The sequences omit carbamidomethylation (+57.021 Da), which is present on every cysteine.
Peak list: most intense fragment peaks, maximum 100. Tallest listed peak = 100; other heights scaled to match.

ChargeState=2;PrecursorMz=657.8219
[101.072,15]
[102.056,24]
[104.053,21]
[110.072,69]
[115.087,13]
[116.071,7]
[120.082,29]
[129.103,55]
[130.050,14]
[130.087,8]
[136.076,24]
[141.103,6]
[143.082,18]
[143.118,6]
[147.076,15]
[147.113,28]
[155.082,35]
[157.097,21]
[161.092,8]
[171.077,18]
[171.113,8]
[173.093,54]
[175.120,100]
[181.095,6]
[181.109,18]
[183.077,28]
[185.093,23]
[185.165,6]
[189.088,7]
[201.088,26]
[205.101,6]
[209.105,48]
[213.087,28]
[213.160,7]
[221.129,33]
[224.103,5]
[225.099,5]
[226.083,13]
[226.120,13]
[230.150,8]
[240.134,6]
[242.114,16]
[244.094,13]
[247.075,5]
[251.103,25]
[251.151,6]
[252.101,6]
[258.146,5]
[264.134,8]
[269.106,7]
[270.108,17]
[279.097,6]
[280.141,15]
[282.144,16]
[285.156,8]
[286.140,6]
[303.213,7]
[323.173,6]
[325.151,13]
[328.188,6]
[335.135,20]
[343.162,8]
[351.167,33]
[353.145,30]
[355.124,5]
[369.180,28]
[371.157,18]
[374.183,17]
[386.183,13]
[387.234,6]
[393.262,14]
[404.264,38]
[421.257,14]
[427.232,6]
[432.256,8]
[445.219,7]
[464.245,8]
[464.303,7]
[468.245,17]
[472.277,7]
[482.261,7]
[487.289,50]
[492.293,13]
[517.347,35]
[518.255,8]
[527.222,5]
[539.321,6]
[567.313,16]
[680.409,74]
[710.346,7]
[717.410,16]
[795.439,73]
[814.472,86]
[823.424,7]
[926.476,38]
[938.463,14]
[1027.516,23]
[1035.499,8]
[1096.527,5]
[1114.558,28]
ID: EASTMDYITKR
Certainty: 99%
Formula: C55H91N15O20S
Theoretical neutral mass: 1313.6286 Da
Error: +0.5 ppm
Matched intensity: 33%
Bond coverage: 9 of 10
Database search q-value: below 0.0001
Protein's organism: Neurospora crassa
Precursor neutral mass: 1313.629 Da
Fragment assignments:
  102.06 a1
  104.05 immonium M
  136.08 immonium Y
  173.09 a2
  175.12 y1
  183.08 b2-H2O
  201.09 b2
  270.11 b3-H2O
  303.21 y2
  371.16 b4-H2O
  387.23 y3-NH3
  404.26 y3
  517.35 y4
  680.41 y5
  795.44 y6
  926.48 y7
  1027.52 y8
  1114.56 y9

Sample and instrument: In terms of species, the sample is from Neurospora crassa. Recorded for this sample: strain: FGSC 2489; genotype: wild type; medium: Vogel's salts, pre-grown on 2% sucrose; treatment: D-xylose; dose: 2 mM; time: 2 minute. Enzyme: trypsin. Acquisition instrument: Q Exactive.